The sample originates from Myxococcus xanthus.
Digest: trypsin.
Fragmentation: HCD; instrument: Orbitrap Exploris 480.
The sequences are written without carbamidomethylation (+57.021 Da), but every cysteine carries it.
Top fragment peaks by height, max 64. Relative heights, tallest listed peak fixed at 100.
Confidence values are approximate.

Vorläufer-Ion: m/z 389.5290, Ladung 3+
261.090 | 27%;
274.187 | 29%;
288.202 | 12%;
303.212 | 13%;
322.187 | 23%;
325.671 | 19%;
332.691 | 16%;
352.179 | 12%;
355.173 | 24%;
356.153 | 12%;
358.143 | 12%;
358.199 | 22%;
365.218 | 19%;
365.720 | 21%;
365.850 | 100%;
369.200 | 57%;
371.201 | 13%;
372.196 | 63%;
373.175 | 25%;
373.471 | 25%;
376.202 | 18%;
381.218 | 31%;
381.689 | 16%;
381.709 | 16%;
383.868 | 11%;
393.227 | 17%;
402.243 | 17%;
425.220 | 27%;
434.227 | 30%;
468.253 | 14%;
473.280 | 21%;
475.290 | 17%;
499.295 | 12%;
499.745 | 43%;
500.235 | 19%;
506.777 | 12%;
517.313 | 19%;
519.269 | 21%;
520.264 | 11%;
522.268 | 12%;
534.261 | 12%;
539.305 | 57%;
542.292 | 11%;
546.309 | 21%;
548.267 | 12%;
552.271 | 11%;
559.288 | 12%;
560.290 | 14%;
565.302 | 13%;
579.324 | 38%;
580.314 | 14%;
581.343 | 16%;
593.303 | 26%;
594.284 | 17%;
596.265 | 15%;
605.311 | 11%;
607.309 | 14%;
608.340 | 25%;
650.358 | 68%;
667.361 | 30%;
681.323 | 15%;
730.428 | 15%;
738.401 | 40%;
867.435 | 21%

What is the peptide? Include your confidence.
APMEAQGLHGR - 0.99

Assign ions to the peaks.
369.200 [y3], 539.305 [y5], 667.361 [y6], 738.401 [y7], 867.435 [y8], 434.227 [y8++], 499.745 [y9++], 548.267 [y10++], 365.850 [y10+++], 352.179 [y3-NH3], 325.671 [y6-NH3++], 425.220 [y8-H2O++], 358.143 [internal-PME]